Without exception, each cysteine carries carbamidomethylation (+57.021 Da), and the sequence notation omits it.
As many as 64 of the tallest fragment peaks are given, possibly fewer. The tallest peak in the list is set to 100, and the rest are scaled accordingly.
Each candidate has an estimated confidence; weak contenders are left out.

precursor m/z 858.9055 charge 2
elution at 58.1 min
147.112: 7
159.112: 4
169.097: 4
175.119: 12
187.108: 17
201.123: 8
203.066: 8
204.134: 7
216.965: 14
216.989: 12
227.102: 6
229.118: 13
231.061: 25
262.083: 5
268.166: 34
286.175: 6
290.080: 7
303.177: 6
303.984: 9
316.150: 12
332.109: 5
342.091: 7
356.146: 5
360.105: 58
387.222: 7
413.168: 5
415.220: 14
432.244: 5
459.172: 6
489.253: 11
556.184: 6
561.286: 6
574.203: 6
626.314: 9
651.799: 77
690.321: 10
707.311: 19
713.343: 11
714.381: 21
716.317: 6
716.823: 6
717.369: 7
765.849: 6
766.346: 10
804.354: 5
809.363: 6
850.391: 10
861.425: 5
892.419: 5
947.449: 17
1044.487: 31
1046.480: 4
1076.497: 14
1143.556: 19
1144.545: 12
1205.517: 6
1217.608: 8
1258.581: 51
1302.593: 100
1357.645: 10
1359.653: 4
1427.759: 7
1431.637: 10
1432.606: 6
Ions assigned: a2 159.112, b2-H2O 169.097, y1 175.119, b2 187.108, internal VE-CO 201.123, internal EP 227.102, internal VE 229.118, b3-H2O 268.166, b3 286.175, y2 303.177, internal SVE 316.150, internal EPE 356.146, a4 387.222, b4 415.220, y3 489.253, y4 626.314, y10(2+) 651.799, y11-H2O(2+) 707.311, y5 713.343, y11(2+) 716.317, y11(2+) M+1 716.823, y12(2+) 765.849, y12(2+) M+1 766.346, y13(2+) 809.363, precursor-NH3(2+) 850.391, y7 947.449, y8 1076.497, y9 1205.517, y10 1302.593, y11 1431.637
Match: VSVEPEESFSHWQR
Reliability: secure
Elemental formula: C76H109N21O25 | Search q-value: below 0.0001 | Source protein: Sulfite oxidase, mitochondrial (SUOX, Q3MHX0) | Protein's organism: Bos taurus

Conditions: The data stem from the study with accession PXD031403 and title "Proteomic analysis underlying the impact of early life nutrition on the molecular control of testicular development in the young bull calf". Derived from Bos taurus. The sample: material: testes parenchyma. Peptides were generated by digestion with trypsin. Recorded with HCD fragmentation (instrument: Q Exactive).